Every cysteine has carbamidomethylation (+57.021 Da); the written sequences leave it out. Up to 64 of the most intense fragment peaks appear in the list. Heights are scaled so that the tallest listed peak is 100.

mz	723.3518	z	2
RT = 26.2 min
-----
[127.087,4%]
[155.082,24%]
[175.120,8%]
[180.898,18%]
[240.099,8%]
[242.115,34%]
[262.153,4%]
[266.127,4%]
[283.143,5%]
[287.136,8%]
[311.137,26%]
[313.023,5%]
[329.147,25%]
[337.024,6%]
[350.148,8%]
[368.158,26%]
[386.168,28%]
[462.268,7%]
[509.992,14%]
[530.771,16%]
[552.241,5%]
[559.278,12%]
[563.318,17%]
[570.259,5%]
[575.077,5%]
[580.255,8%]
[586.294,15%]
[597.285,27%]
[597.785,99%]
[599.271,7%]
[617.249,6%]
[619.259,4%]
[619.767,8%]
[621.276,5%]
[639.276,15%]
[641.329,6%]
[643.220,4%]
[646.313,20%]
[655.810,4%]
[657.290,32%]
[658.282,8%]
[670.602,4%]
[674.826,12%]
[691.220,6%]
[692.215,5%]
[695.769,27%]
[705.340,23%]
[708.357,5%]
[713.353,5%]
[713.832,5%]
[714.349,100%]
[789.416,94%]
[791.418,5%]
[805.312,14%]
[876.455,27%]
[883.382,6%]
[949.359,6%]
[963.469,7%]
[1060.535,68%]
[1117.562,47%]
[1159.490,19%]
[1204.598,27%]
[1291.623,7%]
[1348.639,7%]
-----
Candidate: PGSSGPSSPETSLSR (confidence 99%)
Modified residues: none; Elemental formula: C58H96N18O25; Precursor mass error: +6.7 ppm; Bond coverage: 12 of 14; From protein: SHC-transforming protein 4 (SHC4, Q6S5L8); Protein positions: 125-139; Protein's organism: Homo sapiens
Peak annotations: a2 = 127.087, b2 = 155.082, y1 = 175.120, b3 = 242.115, y2 = 262.153, b4-H2O = 311.137, b4 = 329.147, b5-H2O = 368.158, b5 = 386.168, y4 = 462.268, y10²⁺ = 530.771, b7-H2O = 552.241, y11²⁺ = 559.278, y5 = 563.318, b7 = 570.259, internal-PSSPET = 599.271, b8-H2O = 639.276, y13²⁺ = 646.313, b8 = 657.290, y14²⁺ = 674.826, p-H2O²⁺ = 714.349, y7 = 789.416, y8 = 876.455, b10 = 883.382, y9 = 963.469, y10 = 1060.535, y11 = 1117.562, y12 = 1204.598, y13 = 1291.623, y14 = 1348.639

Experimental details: The specimen is from Homo sapiens. For these spectra the fragmentation method was HCD.